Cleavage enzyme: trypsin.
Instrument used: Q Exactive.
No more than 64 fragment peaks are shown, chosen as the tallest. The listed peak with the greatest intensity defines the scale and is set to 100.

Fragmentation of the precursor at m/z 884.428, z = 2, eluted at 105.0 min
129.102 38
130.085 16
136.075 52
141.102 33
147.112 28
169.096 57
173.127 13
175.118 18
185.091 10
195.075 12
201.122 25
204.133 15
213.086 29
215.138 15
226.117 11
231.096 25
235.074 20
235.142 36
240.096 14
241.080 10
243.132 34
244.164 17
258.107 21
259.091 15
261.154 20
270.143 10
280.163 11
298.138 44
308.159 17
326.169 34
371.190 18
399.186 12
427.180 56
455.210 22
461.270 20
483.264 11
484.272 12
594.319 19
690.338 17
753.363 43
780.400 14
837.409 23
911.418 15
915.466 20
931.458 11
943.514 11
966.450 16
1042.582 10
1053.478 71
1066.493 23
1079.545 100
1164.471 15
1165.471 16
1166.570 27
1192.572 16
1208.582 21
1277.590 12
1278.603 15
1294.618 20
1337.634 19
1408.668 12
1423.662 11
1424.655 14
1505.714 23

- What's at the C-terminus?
  Lysine [K].

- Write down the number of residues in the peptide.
  Length: 16 residues.

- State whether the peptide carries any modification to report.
  No reportable modification.

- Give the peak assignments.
  147.112	y1 +K
204.133	y2 +G
594.319	y6
780.400	y7 +W
1079.545	y10 +PTT
1208.582	y11 +E
1337.634	y12 +E
1408.668	y13 +A
1505.714	y14 +P
753.363	y14^2+
129.102	y1-H2O
130.085	y1-NH3
235.142	a2
298.138	internal PAE
427.180	internal PAEE
136.075	imm. Y

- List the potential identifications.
  YVPAEEPTTWGGYLGK
Chance of being right: 90%
Next best: nothing close
Looks chimeric with: ETLEQLSEFNDSLNK [z=2] - b2 231.096, y2 261.154, y4 461.270, y6 690.338, y7 837.409, y8 966.450, y9 1053.478, y11 1294.618, y12 1423.662